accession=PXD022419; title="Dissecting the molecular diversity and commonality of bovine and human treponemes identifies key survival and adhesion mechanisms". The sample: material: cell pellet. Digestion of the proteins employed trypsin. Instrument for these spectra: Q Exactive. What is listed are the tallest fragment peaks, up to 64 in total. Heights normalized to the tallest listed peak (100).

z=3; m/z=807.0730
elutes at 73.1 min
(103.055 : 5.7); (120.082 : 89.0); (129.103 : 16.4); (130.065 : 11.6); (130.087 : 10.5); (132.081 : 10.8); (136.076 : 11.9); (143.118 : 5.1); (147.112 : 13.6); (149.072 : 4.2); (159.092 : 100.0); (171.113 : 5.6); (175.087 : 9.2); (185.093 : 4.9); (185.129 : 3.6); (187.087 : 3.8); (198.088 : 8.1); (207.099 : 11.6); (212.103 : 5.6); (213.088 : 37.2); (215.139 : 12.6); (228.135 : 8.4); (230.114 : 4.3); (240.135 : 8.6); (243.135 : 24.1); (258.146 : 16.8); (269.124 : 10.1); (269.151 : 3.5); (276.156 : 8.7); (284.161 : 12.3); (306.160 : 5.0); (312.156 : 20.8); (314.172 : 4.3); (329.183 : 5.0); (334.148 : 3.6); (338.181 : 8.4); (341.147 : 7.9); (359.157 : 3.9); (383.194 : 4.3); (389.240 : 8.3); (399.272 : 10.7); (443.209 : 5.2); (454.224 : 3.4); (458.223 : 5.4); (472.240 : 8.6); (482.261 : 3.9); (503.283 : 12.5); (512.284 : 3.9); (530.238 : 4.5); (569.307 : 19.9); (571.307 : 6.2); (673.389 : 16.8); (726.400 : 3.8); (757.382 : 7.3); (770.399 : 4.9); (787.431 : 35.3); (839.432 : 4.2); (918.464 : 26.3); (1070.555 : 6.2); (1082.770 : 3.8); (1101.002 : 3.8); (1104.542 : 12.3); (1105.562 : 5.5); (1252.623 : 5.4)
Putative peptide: LEASAVGGTAPDVFWMNGLNIEK (almost certain, 99%)
Modified residues: none
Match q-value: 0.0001
Labelled peaks: imm. W 159.092 | imm. F 120.082 | PD internal 213.088 | y7 787.431 | y8 918.464 | b2 243.135 | PDV internal 312.156 | y2-H2O 258.146 | y6 673.389 | y1-H2O 129.103 | y1 147.112 | a2 215.139 | y4 503.283 | y9 1104.542 | y1-NH3 130.087 | y2 276.156 | b5 472.240 | LN internal 228.135 | y3 389.240 | b6 571.307 | AV internal 171.113 | ASA-H2O internal 212.103 | AV-CO internal 143.118 | ASAV internal 329.183 | PD-CO internal 185.093 | y7-NH3 770.399 | b4-H2O 383.194 | ASA internal 230.114 | b3 314.172 | b10-H2O 839.432 | EASA internal 359.157 | b5-H2O 454.224